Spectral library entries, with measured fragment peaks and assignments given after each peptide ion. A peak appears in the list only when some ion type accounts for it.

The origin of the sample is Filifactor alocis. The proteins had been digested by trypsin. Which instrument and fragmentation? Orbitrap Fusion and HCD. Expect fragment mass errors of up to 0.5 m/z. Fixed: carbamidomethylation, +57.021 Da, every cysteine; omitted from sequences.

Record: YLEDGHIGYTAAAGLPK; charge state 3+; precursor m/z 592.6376
<peaks>
m/z 146.98 y 137 label y_1
m/z 226.10 y 98 label y_2-H2O
m/z 244.09 y 696 label y_2
m/z 249.06 y 1000 label a_2
m/z 276.99 y 259 label b_2
m/z 485.24 y 152 label y_5
m/z 556.23 y 179 label y_6
m/z 627.24 y 142 label y_7
m/z 628.37 y 169 label y_13++
m/z 685.67 y 119 label y_14++
m/z 728.36 y 95 label y_8
m/z 741.36 y 342 label y_15-H2O++
m/z 750.44 y 589 label y_15++
m/z 807.04 y 359 label y_16++
m/z 948.37 y 466 label y_10
m/z 949.28 y 269 label y_10 13C
m/z 1061.53 y 216 label y_11
m/z 1062.49 y 160 label y_11 13C
</peaks>
Confidence in the match: 0.99

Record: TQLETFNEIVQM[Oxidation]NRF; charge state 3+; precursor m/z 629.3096
<peaks>
m/z 230.14 y 430 label b_2
m/z 343.23 y 126 label b_3
m/z 436.16 y 161 label y_3
m/z 472.16 y 118 label b_4
m/z 583.18 y 304 label y_4
m/z 694.23 y 304 label y_5-NH3
m/z 711.22 y 1000 label y_5
m/z 712.23 y 274 label y_5 13C
m/z 810.27 y 922 label y_6
m/z 811.29 y 370 label y_6 13C
m/z 829.28 y 184 label y_13++
m/z 923.51 y 215 label y_7
m/z 945.32 y 249 label b_8-H2O
m/z 963.36 y 508 label b_8
m/z 964.30 y 143 label b_8 13C
</peaks>
Confidence in the match: 0.99

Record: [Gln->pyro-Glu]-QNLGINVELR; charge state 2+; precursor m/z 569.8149
<peaks>
m/z 174.99 y 472 label y_1
m/z 271.24 y 78 label y_2-NH3
m/z 288.13 y 254 label y_2
m/z 311.11 y 129 label a_3
m/z 339.12 y 300 label b_3
m/z 396.09 y 456 label b_4
m/z 397.12 y 80 label b_4 13C
m/z 417.27 y 184 label y_3
m/z 516.31 y 209 label y_4
m/z 613.37 y 153 label y_5-NH3
m/z 630.31 y 1000 label y_5
m/z 631.33 y 362 label y_5 13C
m/z 743.30 y 94 label y_6
m/z 800.44 y 458 label y_7
m/z 823.37 y 109 label a_8
</peaks>
Confidence in the match: 0.99